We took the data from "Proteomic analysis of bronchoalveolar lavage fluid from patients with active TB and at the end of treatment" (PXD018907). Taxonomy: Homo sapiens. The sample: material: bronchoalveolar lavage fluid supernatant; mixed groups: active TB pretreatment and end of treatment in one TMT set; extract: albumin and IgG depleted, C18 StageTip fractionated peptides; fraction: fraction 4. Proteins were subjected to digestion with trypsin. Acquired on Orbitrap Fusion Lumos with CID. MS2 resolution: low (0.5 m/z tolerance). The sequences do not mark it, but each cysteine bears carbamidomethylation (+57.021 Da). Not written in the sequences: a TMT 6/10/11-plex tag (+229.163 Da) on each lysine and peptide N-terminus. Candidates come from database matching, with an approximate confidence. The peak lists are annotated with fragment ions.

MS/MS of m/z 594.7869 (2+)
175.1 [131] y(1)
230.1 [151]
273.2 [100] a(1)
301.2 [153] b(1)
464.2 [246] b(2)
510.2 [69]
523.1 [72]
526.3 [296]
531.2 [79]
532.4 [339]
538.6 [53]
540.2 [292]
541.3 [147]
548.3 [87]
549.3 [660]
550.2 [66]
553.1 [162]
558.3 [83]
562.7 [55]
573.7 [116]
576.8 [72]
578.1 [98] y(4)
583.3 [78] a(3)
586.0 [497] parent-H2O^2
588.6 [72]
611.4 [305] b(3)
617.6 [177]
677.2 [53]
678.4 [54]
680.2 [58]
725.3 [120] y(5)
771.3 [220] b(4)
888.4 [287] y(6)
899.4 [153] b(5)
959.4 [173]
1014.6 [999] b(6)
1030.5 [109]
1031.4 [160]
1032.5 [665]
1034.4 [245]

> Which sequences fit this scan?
{"AYFCQDR": 0.99}

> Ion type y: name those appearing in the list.
y1, y4, y5 and y6.

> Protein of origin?
Matrix metalloproteinase-9 (MMP9, P14780), residues 671 to 677.

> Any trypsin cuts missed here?
No site was missed.